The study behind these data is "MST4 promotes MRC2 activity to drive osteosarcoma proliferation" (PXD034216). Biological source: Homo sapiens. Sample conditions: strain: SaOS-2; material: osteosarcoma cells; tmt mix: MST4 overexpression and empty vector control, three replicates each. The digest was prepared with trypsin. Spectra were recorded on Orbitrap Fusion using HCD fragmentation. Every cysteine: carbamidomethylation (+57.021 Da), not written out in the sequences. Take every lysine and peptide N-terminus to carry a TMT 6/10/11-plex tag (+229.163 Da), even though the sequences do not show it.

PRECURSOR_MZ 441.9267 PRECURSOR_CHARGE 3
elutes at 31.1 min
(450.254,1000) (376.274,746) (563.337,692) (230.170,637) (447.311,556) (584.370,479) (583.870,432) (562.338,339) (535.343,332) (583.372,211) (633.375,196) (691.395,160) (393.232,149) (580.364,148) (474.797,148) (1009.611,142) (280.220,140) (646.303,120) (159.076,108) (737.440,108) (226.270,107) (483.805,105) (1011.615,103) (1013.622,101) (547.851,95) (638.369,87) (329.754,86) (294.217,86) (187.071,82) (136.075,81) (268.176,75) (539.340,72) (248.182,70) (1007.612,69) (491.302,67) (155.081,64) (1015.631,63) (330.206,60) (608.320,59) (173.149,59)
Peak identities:
136.075	Imm-Y
159.076	AD-CO internal
187.071	AD internal
230.170	intact tag
376.274	y1
393.232	b1
447.311	y2
450.254	b2
535.343	a3
562.338	y3
563.337	b3
633.375	y4
691.395	b4
Sequences that fit:
#1 YGIQADAK (99%)
Molecular formula: C54[13C]8H100N12[15N]2O17
Theoretical neutral mass: 1322.7600 Da
Precursor mass error: -1.3 ppm
Share of listed intensity explained: 60%
Cleavages seen: 7 of 7
Protein match: Fermitin family homolog 2 (FERMT2, Q96AC1)
Location: 82-89
Protein's organism: Homo sapiens
Neutral mass: 1322.758 Da
Residues the ladder does not order: none